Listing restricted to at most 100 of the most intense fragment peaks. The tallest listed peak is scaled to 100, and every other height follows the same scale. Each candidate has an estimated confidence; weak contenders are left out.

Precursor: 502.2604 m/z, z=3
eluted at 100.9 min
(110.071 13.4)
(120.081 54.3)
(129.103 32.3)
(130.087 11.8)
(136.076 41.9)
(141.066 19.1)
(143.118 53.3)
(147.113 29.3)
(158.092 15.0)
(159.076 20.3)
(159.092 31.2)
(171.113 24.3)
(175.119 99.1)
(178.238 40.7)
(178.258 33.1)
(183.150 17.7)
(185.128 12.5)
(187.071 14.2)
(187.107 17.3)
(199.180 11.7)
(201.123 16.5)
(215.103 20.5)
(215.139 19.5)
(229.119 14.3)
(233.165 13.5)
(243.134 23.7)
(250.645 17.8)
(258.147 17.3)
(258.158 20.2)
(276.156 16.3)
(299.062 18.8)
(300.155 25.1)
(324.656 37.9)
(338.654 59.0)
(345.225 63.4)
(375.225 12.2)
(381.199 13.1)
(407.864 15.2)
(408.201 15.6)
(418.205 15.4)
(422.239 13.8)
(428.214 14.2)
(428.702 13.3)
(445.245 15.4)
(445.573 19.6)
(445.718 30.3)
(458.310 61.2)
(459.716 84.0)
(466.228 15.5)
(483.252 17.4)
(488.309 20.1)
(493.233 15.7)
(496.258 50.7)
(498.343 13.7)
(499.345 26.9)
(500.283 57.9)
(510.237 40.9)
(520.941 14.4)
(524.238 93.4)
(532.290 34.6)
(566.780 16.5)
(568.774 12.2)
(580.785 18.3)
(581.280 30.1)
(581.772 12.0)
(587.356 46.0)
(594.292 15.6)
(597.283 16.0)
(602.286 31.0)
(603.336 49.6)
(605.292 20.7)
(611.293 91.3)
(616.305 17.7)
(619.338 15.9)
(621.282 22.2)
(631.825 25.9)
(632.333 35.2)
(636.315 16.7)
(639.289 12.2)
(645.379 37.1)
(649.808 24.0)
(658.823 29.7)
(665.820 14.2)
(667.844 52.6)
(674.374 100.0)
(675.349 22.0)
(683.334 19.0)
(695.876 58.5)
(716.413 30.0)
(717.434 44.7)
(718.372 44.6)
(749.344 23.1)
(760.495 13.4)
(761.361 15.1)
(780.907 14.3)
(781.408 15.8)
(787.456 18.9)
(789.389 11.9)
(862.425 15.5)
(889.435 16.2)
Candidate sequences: {"GLLPQELEELAVR, carrying a calcium ion in place of two protons (+37.947 Da) at an undetermined site": 0.90}
Peak labels: a2 143.118, y1-NH3 158.092, b2 171.113, y1 175.119, y3 345.225, y10+++ 407.864, y10+++ isotope 408.201, y4 458.310, y12+++ 483.252, parent-H2O+++ 496.258, y5 587.356, y10-H2O++ 602.286, y10++ 611.293, y11-H2O++ 658.823, y11++ 667.844, b7 789.389

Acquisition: Sample from Moorella thermoacetica ATCC 39073. Proteins were proteolysed with trypsin. Acquired on Orbitrap Fusion Lumos with HCD.